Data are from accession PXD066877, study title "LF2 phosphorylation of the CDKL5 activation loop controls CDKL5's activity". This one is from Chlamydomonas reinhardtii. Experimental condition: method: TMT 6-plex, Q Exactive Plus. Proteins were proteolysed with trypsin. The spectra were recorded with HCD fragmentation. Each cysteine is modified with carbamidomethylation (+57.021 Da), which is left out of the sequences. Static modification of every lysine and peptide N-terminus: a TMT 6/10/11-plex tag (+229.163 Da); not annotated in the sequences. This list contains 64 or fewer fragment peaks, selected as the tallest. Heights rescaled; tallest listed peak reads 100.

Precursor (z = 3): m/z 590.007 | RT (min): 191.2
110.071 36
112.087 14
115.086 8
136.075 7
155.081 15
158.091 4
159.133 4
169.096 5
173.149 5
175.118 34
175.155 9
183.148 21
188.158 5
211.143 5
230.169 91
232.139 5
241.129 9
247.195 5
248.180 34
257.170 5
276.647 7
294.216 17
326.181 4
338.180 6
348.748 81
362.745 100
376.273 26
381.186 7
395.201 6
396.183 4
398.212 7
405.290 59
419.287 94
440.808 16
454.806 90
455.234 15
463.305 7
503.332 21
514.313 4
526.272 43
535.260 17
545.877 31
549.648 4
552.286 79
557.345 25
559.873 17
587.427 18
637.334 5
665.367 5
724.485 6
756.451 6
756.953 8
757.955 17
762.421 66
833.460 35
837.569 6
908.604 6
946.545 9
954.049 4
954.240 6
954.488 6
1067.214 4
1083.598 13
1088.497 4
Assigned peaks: [(175.12, "y1 +R"), (587.43, "b1 +K"), (294.22, "b1++"), (724.49, "b2 +H"), (362.75, "b2++"), (837.57, "b3 +L"), (419.29, "b3++"), (908.60, "b4 +A"), (454.81, "b4++"), (503.33, "b5++ +P"), (559.87, "b6++ +I"), (158.09, "y1-NH3"), (398.21, "y4-H3PO4"), (455.23, "y5-H3PO4"), (552.29, "y6-H3PO4"), (276.65, "y6-H3PO4++"), (665.37, "y7-H3PO4"), (762.42, "y8-H3PO4"), (833.46, "y9-H3PO4"), (946.55, "y10-H3PO4"), (1083.60, "y11-H3PO4"), (557.35, "precursor-H3PO4+++"), (155.08, "int PG"), (169.10, "int AP"), (183.15, "int PI-CO"), (211.14, "int PI"), (110.07, "immonium H"), (112.09, "immonium R-NH3"), (230.17, "whole tag")]
Putative IDs:
1. KHLAPIPGPGS(+79.97)R - 0.99
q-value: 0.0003; Protein: Uncharacterized protein (CHLRE_02g097227v5, A0A2K3E239); Position in protein: 313-324; Species: Chlamydomonas reinhardtii; Neutral mass: 1766.999 Da; Residues the ladder does not order: P7-S11